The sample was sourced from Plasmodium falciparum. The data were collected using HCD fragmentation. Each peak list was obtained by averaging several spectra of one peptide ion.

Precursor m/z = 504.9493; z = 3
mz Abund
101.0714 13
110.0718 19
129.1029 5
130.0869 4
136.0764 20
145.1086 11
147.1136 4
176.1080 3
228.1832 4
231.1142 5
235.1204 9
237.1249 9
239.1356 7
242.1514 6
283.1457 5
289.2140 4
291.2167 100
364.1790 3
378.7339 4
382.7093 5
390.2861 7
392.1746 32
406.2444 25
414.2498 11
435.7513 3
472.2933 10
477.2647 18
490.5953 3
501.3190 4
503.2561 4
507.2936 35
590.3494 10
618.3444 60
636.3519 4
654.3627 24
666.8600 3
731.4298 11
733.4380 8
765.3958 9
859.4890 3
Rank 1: [iTRAQ4plex]-SC[Carbamidomethyl]LLLQFTDK[iTRAQ4plex] (firm, 99%)
Modifications: an iTRAQ 4-plex tag on the N-terminus, carbamidomethylation on C2 and an iTRAQ 4-plex tag on K10; Chemical formula: C62[13C]6H113N15[15N]2O19S; Share of listed intensity explained: 70%
What each peak is:
101.0714,imm Q
145.1086,cleaved tag
242.1514,internal LQ
291.2167,y1
364.1790,a2
382.7093,y5-H2O++
392.1746,b2
406.2444,y2
477.2647,a3
507.2936,y3
590.3494,a4
618.3444,b4
636.3519,y4-H2O
654.3627,y4
731.4298,b5
765.3958,y5-NH3
859.4890,b6